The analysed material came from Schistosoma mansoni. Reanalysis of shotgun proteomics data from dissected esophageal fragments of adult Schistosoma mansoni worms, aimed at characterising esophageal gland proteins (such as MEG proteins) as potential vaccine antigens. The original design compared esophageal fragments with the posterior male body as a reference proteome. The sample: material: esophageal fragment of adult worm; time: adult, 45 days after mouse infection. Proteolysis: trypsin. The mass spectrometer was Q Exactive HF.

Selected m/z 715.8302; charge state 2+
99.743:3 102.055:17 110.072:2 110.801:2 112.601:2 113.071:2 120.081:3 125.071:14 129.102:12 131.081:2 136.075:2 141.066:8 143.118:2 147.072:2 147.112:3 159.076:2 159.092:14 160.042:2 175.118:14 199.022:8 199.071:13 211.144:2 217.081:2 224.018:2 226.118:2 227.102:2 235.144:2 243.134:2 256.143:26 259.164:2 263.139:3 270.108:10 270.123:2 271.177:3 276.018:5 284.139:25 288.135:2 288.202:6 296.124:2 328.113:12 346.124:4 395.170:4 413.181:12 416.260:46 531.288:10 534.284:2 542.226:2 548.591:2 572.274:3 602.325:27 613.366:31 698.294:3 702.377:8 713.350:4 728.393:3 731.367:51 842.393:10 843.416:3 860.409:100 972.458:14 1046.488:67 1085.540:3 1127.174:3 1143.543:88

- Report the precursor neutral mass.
  That works out to 1429.646 Da: (m/z − 1.00728) × 2.

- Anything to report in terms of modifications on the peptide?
  No, none to report.

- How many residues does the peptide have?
  Peptide length = 13 residues.

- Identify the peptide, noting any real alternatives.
  1. ASEPWEEADGAIR (0.99)

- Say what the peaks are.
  [(860.409, "y8+"), (1143.543, "y10+"), (1046.488, "y9+"), (731.367, "y7+"), (416.260, "y4+"), (602.325, "y6+"), (256.143, "int PW-CO"), (284.139, "int PW"), (102.055, "Imm-E"), (175.118, "y1+"), (159.092, "Imm-W"), (199.071, "int SE-H2O"), (413.181, "int EPW"), (531.288, "y5+"), (842.393, "y8-H2O+"), (270.108, "b3-H2O+"), (141.066, "b2-H2O+"), (288.202, "y2+"), (713.350, "y7-H2O+"), (395.170, "int EPW-H2O"), (572.274, "y10++"), (271.177, "y2-NH3+"), (542.226, "int EPWE"), (159.076, "b2+"), (227.102, "int EP"), (131.081, "a2+"), (217.081, "int SE")]

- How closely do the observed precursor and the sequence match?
  That is an error of -1.1 ppm, since the calculated m/z is 715.8310.

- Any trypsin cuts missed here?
  Zero.